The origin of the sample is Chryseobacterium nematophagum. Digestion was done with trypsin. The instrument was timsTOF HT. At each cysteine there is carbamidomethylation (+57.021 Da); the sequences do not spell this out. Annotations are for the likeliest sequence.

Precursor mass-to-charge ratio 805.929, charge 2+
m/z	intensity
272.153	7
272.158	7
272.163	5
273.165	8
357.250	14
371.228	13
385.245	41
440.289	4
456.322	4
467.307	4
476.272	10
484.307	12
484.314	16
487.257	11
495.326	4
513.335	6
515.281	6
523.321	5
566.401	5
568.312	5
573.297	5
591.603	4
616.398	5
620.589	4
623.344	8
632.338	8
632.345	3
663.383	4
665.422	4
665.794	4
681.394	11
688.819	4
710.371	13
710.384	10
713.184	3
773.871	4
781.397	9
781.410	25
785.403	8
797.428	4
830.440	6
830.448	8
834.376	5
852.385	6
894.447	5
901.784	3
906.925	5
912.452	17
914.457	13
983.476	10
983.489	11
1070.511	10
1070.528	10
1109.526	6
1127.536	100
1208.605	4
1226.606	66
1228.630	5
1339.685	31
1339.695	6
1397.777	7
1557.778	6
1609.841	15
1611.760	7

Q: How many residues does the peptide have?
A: It contains 16 residues.

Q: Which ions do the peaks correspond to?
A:
mz,ion
476.272,y4
623.344,y5
710.371,y6
781.410,y7
912.452,y8
983.489,y9
1070.511,y10
1127.536,y11
1226.606,y12
1339.695,y13
272.158,b3
385.245,b4
484.314,b5
830.440,b9
894.447,y8-18
1109.526,y11-18
1208.605,y12-18
523.321,b6-18
681.394,b8-18
357.250,a4

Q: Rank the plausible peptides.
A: SALIVGSAMASFTVEK
Reliability: very strong
Runners-up: none in contention

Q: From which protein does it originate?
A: Sugar kinase (D1631_14410, A0A3M7TIB9), residues 260 to 275 (shared; other genes: 1).

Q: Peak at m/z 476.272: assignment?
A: m/z 476.272: y4, the last 4 residues (TVEK), charge 1+.

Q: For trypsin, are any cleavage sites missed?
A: No missed cleavages.

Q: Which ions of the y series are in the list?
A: y4, y5, y6, y7, y8, y9, y10, y11, y12 and y13.